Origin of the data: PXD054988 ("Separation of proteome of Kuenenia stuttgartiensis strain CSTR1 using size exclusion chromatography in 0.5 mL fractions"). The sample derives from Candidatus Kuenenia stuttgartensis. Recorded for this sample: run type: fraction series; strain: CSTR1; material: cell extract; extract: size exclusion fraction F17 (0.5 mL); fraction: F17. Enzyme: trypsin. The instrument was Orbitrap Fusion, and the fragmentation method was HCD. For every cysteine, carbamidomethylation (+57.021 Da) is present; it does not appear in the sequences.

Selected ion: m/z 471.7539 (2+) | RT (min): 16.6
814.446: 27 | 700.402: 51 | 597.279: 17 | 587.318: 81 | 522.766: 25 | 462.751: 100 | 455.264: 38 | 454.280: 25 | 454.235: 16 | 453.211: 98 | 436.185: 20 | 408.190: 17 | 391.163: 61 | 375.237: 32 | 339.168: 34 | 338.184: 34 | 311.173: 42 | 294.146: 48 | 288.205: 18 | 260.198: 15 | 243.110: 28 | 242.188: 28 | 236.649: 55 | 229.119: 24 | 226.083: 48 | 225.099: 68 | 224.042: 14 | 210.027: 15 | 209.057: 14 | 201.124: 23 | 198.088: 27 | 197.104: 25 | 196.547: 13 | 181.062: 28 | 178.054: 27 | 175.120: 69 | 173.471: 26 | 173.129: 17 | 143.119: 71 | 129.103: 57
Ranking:
#1 QNLDPSIR (0.99)
Modified residues: none
Calculated mass: 941.4930 Da
Backbone bonds with an ion: 7 of 7
Organism: Kuenenia stuttgartiensis
Precursor neutral mass: 941.493 Da
Stretches of unproven order: none
Assignments:
175.120	y1
288.205	y2
375.237	y3
236.649	y4++
587.318	y5
700.402	y6
814.446	y7
243.110	b2
454.280	y4-H2O
455.264	y4-NH3
225.099	b2-H2O
226.083	b2-NH3
338.184	b3-H2O
339.168	b3-NH3
453.211	b4-H2O
462.751	precursor-H2O++
173.129	internal SI-CO
201.124	internal SI
229.119	internal LD